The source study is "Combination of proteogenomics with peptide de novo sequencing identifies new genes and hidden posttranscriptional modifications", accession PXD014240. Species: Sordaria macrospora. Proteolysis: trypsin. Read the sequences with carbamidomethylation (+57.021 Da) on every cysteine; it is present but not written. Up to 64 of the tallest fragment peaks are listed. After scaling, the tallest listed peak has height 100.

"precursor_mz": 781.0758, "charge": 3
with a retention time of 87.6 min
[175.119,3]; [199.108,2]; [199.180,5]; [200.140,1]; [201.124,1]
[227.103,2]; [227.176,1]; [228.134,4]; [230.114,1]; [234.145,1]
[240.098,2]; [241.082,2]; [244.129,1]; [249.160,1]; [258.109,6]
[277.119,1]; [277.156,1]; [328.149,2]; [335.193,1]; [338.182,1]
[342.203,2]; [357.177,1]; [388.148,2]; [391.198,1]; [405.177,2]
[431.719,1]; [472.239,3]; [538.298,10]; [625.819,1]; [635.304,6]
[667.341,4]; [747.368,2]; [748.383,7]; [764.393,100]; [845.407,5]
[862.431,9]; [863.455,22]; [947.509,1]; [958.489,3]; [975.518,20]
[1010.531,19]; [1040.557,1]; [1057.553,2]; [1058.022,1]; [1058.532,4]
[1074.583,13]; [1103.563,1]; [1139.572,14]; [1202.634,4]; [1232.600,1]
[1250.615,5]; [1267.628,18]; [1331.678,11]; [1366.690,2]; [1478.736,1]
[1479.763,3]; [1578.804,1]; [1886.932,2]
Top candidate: KDEVYLNLVQEFVPETVYR, probability 99%
Modifications: none
Calculated monoisotopic mass: 2340.2002 Da
Precursor mass error: +2.3 ppm
Matched intensity: 91%
Protein's organism: Sordaria macrospora
Fragment annotation:
[175.119,3] "y1"; [199.108,2] "?"; [199.180,5] "?"; [200.140,1] "int. LN-28"; [201.124,1] "int. TV"
[227.103,2] "b2-17"; [227.176,1] "?"; [228.134,4] "int. LN"; [230.114,1] "int. QE-28"; [234.145,1] "?"
[240.098,2] "int. QE-18"; [241.082,2] "?"; [244.129,1] "b2"; [249.160,1] "int. YL-28"; [258.109,6] "int. QE"
[277.119,1] "int. EF"; [277.156,1] "int. YL"; [328.149,2] "int. PET"; [335.193,1] "?"; [338.182,1] "y2"
[342.203,2] "?"; [357.177,1] "int. VQE"; [388.148,2] "?"; [391.198,1] "int. YLN"; [405.177,2] "int. QEF"
[431.719,1] "b7(2+)"; [472.239,3] "b4"; [538.298,10] "y4"; [625.819,1] "?"; [635.304,6] "b5"
[667.341,4] "y5"; [747.368,2] "y6-17"; [748.383,7] "b6"; [764.393,100] "y6"; [845.407,5] "b7-17"
[862.431,9] "b7"; [863.455,22] "y7"; [947.509,1] "?"; [958.489,3] "b8-17"; [975.518,20] "b8"
[1010.531,19] "y8"; [1040.557,1] "?"; [1057.553,2] "b9-17"; [1058.022,1] "?"; [1058.532,4] "?"
[1074.583,13] "b9"; [1103.563,1] "?"; [1139.572,14] "y9"; [1202.634,4] "b10"; [1232.600,1] "?"
[1250.615,5] "y10-17"; [1267.628,18] "y10"; [1331.678,11] "b11"; [1366.690,2] "y11"; [1478.736,1] "b12"
[1479.763,3] "?"; [1578.804,1] "?"; [1886.932,2] "b16-18"